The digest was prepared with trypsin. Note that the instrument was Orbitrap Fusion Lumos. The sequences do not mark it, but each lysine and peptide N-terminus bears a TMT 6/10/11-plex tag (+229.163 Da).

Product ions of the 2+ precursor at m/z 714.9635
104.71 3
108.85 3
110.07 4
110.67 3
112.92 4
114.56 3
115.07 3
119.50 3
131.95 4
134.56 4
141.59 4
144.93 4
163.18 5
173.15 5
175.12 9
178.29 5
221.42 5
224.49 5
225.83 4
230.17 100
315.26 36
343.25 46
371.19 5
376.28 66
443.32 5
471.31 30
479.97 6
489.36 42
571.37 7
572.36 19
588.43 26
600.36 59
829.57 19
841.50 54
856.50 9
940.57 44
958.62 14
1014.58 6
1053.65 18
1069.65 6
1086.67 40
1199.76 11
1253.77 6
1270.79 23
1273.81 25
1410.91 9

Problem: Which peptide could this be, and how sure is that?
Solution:
1. IQEIQVIK - 0.99

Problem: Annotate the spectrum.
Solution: 230.17 (whole tag), 315.26 (a1+), 343.25 (b1+), 371.19 (internal-QEI), 376.28 (y1+), 443.32 (a2+), 471.31 (b2+), 489.36 (y2+), 572.36 (a3+), 588.43 (y3+), 600.36 (b3+), 829.57 (y5+), 841.50 (b5+), 940.57 (b6+), 958.62 (y6+), 1053.65 (b7+), 1069.65 (y7-NH3+), 1086.67 (y7+)

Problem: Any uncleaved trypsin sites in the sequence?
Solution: Zero.